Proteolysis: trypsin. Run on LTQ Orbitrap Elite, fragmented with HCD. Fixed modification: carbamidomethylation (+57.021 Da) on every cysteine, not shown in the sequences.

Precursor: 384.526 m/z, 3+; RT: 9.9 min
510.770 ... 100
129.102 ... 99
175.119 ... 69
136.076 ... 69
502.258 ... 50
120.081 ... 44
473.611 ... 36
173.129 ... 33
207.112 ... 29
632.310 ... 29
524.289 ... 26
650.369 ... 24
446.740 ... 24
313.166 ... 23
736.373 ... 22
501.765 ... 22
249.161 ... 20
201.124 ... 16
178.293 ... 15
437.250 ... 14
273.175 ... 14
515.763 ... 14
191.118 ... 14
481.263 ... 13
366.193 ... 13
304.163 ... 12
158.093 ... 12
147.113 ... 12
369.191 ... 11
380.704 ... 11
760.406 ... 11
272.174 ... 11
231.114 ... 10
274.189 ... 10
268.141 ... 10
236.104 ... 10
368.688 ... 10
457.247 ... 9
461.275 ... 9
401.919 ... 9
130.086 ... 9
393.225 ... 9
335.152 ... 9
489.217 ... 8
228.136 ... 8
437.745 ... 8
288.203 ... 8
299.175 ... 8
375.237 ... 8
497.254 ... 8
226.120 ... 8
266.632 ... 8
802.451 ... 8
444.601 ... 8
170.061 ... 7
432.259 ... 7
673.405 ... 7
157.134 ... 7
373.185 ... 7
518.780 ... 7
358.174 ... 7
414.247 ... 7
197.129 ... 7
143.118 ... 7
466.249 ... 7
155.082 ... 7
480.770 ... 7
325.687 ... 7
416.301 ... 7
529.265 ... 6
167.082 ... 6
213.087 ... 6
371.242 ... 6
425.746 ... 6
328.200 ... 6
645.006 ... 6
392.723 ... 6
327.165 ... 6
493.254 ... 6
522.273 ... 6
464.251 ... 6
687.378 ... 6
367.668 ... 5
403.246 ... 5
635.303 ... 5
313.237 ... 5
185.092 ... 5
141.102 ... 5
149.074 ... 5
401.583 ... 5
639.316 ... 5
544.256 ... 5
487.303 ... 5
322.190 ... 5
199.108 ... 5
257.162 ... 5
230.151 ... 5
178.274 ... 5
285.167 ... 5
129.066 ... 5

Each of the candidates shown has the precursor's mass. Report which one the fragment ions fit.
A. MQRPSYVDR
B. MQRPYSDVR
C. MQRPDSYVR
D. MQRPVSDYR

C fits best. b and y ions that find a matching peak: 6 for A, 7 for B, 9 for C and 6 for D.

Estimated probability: 99%
What each peak is: {"y1": 175.119, "y2": 274.189, "y3": 437.250, "y4": 524.289, "y5": 639.316, "y6": 736.373, "y6^2": 368.688, "y7^2": 446.740, "y8^2": 510.770, "y1-NH3": 158.093, "y2-NH3": 257.162, "y8-H2O^2": 501.765, "y8-NH3^2": 502.258, "internal RPD": 369.191, "internal QRPD": 497.254, "imm(Y)": 136.076}